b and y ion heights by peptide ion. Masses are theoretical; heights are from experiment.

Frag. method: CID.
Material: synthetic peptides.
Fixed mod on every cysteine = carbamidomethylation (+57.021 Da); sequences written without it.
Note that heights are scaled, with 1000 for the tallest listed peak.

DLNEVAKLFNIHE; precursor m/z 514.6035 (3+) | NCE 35
- 229.118 ... 152 "b_2"
- 285.119 ... 51 "y_2"
- 330.161 ... 38 "y_5²⁺"
- 343.161 ... 25 "b_3"
- 385.706 ... 25 "b_7²⁺"
- 386.703 ... 13 "y_6²⁺"
- 398.203 ... 25 "y_3"
- 442.248 ... 38 "b_8²⁺"
- 450.751 ... 63 "y_7²⁺"
- 472.204 ... 51 "b_4"
- 486.269 ... 165 "y_8²⁺"
- 535.803 ... 316 "y_9²⁺"
- 571.272 ... 38 "b_5"
- 572.803 ... 13 "b_10²⁺"
- 600.325 ... 177 "y_10²⁺"
- 642.309 ... 25 "b_6"
- 657.346 ... 1000 "y_11²⁺"
- 659.315 ... 127 "y_5"
- 697.875 ... 13 "b_12²⁺"
- 770.404 ... 25 "b_7"
- 772.399 ... 25 "y_6"
- 883.488 ... 25 "b_8"

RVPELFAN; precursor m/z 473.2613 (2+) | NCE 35
- 133.061 ... 10 "y_1"
- 204.098 ... 230 "y_2"
- 241.640 ... 10 "b_4²⁺"
- 256.177 ... 150 "b_2"
- 298.182 ... 40 "b_5²⁺"
- 351.166 ... 230 "y_3"
- 353.230 ... 20 "b_3"
- 371.716 ... 320 "b_6²⁺"
- 407.235 ... 700 "b_7²⁺"
- 464.250 ... 330 "y_4"
- 482.272 ... 90 "b_4"
- 593.293 ... 10 "y_5"
- 595.356 ... 380 "b_5"
- 690.346 ... 160 "y_6"
- 742.425 ... 620 "b_6"
- 813.462 ... 1000 "b_7"

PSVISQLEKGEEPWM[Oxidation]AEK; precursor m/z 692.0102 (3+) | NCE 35
- 276.155 ... 10 "y_2"
- 284.160 ... 110 "b_3"
- 347.193 ... 40 "y_3"
- 389.184 ... 80 "y_6²⁺"
- 397.245 ... 80 "b_4"
- 453.705 ... 10 "y_7²⁺"
- 484.277 ... 30 "b_5"
- 494.228 ... 30 "y_4"
- 518.226 ... 10 "y_8²⁺"
- 520.293 ... 30 "b_10²⁺"
- 546.737 ... 20 "y_9²⁺"
- 584.814 ... 130 "b_11²⁺"
- 610.784 ... 130 "y_10²⁺"
- 612.335 ... 70 "b_6"
- 649.335 ... 350 "b_12²⁺"
- 675.306 ... 100 "y_11²⁺"
- 680.307 ... 130 "y_5"
- 725.419 ... 60 "b_7"
- 731.848 ... 100 "y_12²⁺"
- 777.360 ... 470 "y_6"
- 790.901 ... 20 "b_14²⁺"
- 795.877 ... 80 "y_13²⁺"
- 839.393 ... 960 "y_14²⁺"
- 854.462 ... 110 "b_8"
- 864.419 ... 200 "b_15²⁺"
- 895.935 ... 1000 "y_15²⁺"
- 899.938 ... 60 "b_16²⁺"
- 906.403 ... 130 "y_7"
- 945.469 ... 920 "y_16²⁺"
- 964.459 ... 100 "b_17²⁺"
- 982.557 ... 40 "b_9"
- 988.985 ... 760 "y_17²⁺"
- 1035.445 ... 40 "y_8"
- 1039.578 ... 10 "b_10"
- 1092.467 ... 190 "y_9"
- 1168.621 ... 30 "b_11"
- 1220.562 ... 30 "y_10"
- 1297.663 ... 50 "b_12"
- 1349.604 ... 10 "y_11"

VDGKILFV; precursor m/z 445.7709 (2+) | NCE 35
- 215.103 ... 390 "b_2"
- 257.155 ... 180 "b_5²⁺"
- 265.155 ... 430 "y_2"
- 272.124 ... 10 "b_3"
- 378.239 ... 120 "y_3"
- 387.231 ... 320 "b_7²⁺"
- 396.237 ... 40 "y_7²⁺"
- 400.219 ... 40 "b_4"
- 491.323 ... 30 "y_4"
- 513.303 ... 50 "b_5"
- 619.418 ... 20 "y_5"
- 626.387 ... 390 "b_6"
- 676.439 ... 1000 "y_6"
- 773.456 ... 680 "b_7"
- 791.466 ... 370 "y_7"

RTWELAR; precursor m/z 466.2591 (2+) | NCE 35
- 175.119 ... 570 "y_1"
- 244.645 ... 10 "y_4²⁺"
- 246.156 ... 50 "y_2"
- 258.156 ... 30 "b_2"
- 343.685 ... 40 "b_5²⁺"
- 359.240 ... 760 "y_3"
- 379.203 ... 70 "b_6²⁺"
- 388.208 ... 10 "y_6²⁺"
- 444.235 ... 560 "b_3"
- 488.283 ... 80 "y_4"
- 573.278 ... 860 "b_4"
- 674.362 ... 330 "y_5"
- 686.362 ... 410 "b_5"
- 757.399 ... 1000 "b_6"
- 775.410 ... 650 "y_6"

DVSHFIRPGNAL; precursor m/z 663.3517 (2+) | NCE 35
- 215.103 ... 10 "b_2"
- 428.227 ... 20 "b_7²⁺"
- 439.194 ... 160 "b_4"
- 471.256 ... 400 "y_5"
- 476.754 ... 20 "b_8²⁺"
- 505.264 ... 10 "b_9²⁺"
- 512.788 ... 600 "y_9²⁺"
- 556.304 ... 580 "y_10²⁺"
- 562.286 ... 200 "b_10²⁺"
- 586.262 ... 360 "b_5"
- 597.804 ... 280 "b_11²⁺"
- 605.838 ... 220 "y_11²⁺"
- 627.357 ... 620 "y_6"
- 699.346 ... 260 "b_6"
- 740.441 ... 850 "y_7"
- 855.447 ... 550 "b_7"
- 887.510 ... 1000 "y_8"
- 1009.521 ... 10 "b_9"
- 1024.569 ... 90 "y_9"
- 1111.601 ... 90 "y_10"